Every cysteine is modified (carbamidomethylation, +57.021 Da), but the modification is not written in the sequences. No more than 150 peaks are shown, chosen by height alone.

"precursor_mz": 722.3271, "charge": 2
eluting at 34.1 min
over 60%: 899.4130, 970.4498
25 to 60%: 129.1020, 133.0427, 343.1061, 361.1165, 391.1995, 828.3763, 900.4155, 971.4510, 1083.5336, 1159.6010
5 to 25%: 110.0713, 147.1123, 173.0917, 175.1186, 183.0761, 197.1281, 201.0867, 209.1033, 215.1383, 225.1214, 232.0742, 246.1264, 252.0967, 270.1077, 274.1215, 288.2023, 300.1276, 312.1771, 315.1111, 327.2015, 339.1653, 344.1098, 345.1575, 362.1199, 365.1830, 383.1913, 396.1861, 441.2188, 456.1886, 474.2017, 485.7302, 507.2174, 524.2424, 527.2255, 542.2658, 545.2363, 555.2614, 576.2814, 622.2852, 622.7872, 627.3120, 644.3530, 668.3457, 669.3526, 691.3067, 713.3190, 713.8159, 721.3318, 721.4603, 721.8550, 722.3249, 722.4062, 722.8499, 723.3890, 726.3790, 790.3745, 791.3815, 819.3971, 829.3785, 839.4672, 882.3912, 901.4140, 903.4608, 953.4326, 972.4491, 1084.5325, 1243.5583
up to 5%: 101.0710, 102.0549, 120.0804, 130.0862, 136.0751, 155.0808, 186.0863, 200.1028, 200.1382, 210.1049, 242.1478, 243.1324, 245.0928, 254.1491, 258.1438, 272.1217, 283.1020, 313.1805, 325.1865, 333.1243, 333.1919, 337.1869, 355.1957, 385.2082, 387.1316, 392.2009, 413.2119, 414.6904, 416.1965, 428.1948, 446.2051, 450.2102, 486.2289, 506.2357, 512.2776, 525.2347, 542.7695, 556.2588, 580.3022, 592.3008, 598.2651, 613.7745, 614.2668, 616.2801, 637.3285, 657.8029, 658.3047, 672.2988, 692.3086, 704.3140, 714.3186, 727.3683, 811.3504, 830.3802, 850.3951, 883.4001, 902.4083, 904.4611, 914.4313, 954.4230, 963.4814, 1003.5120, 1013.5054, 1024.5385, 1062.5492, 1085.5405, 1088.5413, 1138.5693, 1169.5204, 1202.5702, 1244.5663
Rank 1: EACLAACLNEHR
Est. probability: 0.99
Not ruled out: none
Modifications: only the fixed ones
Elemental formula: C57H94N20O20S2
Calculated mass: 1442.6395 Da
Mass error: +0.1 ppm
Backbone bonds with an ion: 11 of 11
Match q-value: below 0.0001
Measured neutral mass: 1442.640 Da
Stretches of unproven order: none
Labelled peaks:
- 175.1186: y1
- 312.1771: y2
- 441.2188: y3
- 555.2614: y4
- 668.3457: y5
- 828.3763: y6
- 414.6904: y6(2+)
- 899.4130: y7
- 450.2102: y7(2+)
- 970.4498: y8
- 485.7302: y8(2+)
- 1083.5336: y9
- 542.2658: y9(2+)
- 1243.5583: y10
- 622.2852: y10(2+)
- 657.8029: y11(2+)
- 201.0867: b2
- 361.1165: b3
- 474.2017: b4
- 545.2363: b5
- 616.2801: b6
- 811.3504: y6-17
- 882.3912: y7-17
- 613.7745: y10-17(2+)
- 183.0761: b2-18
- 343.1061: b3-18
- 456.1886: b4-18
- 527.2255: b5-18
- 598.2651: b6-18
- 102.0549: a1
- 173.0917: a2
- 333.1243: a3
- 446.2051: a4
- 713.3190: prec-18(2+)
- 722.3249: prec(2+)
- 232.0742: internal AC
- 246.1264: internal CL-28
- 274.1215: internal CL
- 345.1575: internal ACL
- 416.1965: internal ACLA
- 110.0713: Imm-H
- 133.0427: Imm-C(cam)
- 313.1805: y2 13C
- 344.1098: b3-18 13C
- 362.1199: b3 13C
- 486.2289: y8(2+) 13C
- 542.7695: y9(2+) 13C
- 622.7872: y10(2+) 13C
- 658.3047: y11(2+) 13C
- 669.3526: y5 13C
- 713.8159: prec-18(2+) 13C
- 714.3186: prec-18(2+) 13C2
- 829.3785: y6 13C
- 830.3802: y6 13C2
- 883.4001: y7-17 13C
- 900.4155: y7 13C
- 901.4140: y7 13C2
- 971.4510: y8 13C
- 972.4491: y8 13C2
- 1084.5325: y9 13C
- 1085.5405: y9 13C2
- 1244.5663: y10 13C

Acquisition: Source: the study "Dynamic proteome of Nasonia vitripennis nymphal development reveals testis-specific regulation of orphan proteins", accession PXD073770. Origin (species): Nasonia vitripennis. enzyme=trypsin. Which instrument? Q Exactive HF.